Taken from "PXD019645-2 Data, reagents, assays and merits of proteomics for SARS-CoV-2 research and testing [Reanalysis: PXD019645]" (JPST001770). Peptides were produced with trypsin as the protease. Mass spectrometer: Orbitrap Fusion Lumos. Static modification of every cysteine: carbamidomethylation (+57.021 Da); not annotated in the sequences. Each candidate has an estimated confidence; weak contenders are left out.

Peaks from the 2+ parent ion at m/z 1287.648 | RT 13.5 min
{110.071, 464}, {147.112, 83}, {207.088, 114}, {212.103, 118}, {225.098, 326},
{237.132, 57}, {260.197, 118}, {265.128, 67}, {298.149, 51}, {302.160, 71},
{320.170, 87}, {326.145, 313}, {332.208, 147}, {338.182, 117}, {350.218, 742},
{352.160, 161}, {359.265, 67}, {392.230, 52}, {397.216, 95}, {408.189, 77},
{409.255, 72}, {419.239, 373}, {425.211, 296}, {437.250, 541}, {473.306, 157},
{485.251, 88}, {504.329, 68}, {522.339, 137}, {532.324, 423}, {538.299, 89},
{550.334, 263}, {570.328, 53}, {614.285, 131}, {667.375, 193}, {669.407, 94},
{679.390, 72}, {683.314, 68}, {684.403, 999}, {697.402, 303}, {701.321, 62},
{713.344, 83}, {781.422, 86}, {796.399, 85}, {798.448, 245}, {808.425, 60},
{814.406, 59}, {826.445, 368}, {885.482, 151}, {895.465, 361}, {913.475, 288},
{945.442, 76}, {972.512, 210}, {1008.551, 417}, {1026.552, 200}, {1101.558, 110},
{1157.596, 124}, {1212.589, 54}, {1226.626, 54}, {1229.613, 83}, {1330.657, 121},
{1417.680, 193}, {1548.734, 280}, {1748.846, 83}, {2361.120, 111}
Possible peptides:
1) LVHSLFESIMSTQESSNPNNVLK [very strong, 99%]
Modifications: none
Theoretical neutral mass: 2573.2796 Da
Share of listed intensity explained: 89%
Bonds covered: 19 of 22
Stretches of unproven order: L1-H3, P18-N19
Peak assignments: 147.112 -> y1, 260.197 -> y2, 359.265 -> y3, 473.306 -> y4, 684.403 -> y6, 798.448 -> y7, 885.482 -> y8, 972.512 -> y9, 1101.558 -> y10, 1229.613 -> y11, 1330.657 -> y12, 1417.680 -> y13, 1548.734 -> y14, 1748.846 -> y16, 350.218 -> b3, 437.250 -> b4, 550.334 -> b5, 697.402 -> b6, 826.445 -> b7, 913.475 -> b8, 1026.552 -> b9, 1157.596 -> b10, 570.328 -> y5-NH3, 667.375 -> y6-NH3, 781.422 -> y7-NH3, 1212.589 -> y11-NH3, 332.208 -> b3-H2O, 419.239 -> b4-H2O, 532.324 -> b5-H2O, 679.390 -> b6-H2O, 808.425 -> b7-H2O, 895.465 -> b8-H2O, 1008.551 -> b9-H2O, 1226.626 -> b11-H2O, 409.255 -> a4, 522.339 -> a5, 669.407 -> a6, 207.088 -> int HS-H2O, 212.103 -> int NP, 225.098 -> int HS, 237.132 -> int VH, 320.170 -> int HSL-H2O, 326.145 -> int NPN, 338.182 -> int HSL, 425.211 -> int PNNV, 485.251 -> int HSLF, 538.299 -> int PNNVL, 110.071 -> H immonium